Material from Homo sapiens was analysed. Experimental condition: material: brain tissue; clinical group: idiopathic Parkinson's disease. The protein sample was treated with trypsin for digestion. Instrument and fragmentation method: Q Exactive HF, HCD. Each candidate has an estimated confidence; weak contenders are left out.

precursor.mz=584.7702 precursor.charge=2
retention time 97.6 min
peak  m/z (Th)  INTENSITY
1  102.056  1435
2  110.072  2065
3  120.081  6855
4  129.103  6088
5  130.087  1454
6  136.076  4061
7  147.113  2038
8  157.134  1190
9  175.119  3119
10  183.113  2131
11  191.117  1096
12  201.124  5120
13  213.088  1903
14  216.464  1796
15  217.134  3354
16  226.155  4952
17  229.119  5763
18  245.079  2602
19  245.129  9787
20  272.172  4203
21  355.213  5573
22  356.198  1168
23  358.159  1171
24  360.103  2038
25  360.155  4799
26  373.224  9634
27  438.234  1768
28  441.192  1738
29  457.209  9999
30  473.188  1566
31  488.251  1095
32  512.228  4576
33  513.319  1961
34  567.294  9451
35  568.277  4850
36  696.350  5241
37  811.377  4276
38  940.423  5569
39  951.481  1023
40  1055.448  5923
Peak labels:
| m/z | ion |
|---|---|
| 102.056 | immonium E |
| 136.076 | immonium Y |
| 175.119 | y1 |
| 201.124 | a2 |
| 229.119 | b2 |
| 358.159 | b3 |
| 360.103 | int DED |
| 441.192 | y3 |
| 473.188 | b4 |
| 512.228 | y4 |
| 696.350 | y6 |
| 811.377 | y7 |
| 940.423 | y8 |
| 1055.448 | y9 |
Proposed peptide: LDEDLAAYCR - secure, 99%
Mods: none
Theoretical neutral mass: 1167.5230 Da
Precursor mass error: +2.4 ppm
Share of listed intensity explained: 33%
Protein's organism: Homo sapiens
Order not fixed by the main ion series: L5-A6, Y8-C9